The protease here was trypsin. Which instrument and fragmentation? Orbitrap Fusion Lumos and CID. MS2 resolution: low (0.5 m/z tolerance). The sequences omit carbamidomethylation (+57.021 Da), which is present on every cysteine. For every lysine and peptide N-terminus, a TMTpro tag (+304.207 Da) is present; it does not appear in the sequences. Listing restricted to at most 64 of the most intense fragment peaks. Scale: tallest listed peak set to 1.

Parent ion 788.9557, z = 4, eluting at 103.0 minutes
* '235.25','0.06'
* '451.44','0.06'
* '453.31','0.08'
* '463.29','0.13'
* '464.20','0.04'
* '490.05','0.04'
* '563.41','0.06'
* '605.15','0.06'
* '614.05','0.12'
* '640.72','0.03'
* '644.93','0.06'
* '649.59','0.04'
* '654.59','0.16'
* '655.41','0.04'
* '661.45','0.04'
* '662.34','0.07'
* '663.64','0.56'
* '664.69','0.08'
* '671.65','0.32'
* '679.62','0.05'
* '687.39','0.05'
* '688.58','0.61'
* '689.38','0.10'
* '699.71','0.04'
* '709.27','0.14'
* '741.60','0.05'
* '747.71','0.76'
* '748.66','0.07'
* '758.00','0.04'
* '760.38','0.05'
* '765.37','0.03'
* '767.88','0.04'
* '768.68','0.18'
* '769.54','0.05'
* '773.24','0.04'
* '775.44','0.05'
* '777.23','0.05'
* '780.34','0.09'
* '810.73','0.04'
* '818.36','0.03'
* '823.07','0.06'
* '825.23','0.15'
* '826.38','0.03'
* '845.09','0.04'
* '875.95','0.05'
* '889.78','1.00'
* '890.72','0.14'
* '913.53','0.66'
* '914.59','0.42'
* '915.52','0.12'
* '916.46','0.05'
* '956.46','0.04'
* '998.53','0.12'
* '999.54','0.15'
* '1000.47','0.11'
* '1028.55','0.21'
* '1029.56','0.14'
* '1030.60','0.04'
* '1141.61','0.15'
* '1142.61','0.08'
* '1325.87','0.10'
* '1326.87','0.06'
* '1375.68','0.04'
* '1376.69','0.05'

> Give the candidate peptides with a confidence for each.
{"KIQFTVPLLEPHLDPEAAEQIR": "near certain"}

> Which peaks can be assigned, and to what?
- b10++, 889.78
- b14+++, 747.71
- y8+, 913.53
- y12++, 688.58
- b6++, 663.64
- b12+++, 671.65
- y9+, 1028.55
- b8++ or y20+++, 768.68
- b6-H2O++, 654.59
- y10+, 1141.61
- b9++, 825.23
- y9+ 13C, 1029.56
- b13+++, 709.27
- b5++, 614.05
- b6+, 1325.87
- y10+ 13C, 1142.61
- b6+ 13C, 1326.87
- b4++, 563.41
- y6+, 687.39
- y12+ 13C, 1376.69
- y12+, 1375.68
- b3++, 490.05

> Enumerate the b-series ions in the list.
b3, b4, b5, b6, b9, b10, b12, b13 and b14.

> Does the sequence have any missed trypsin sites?
Yes, 1: after K1.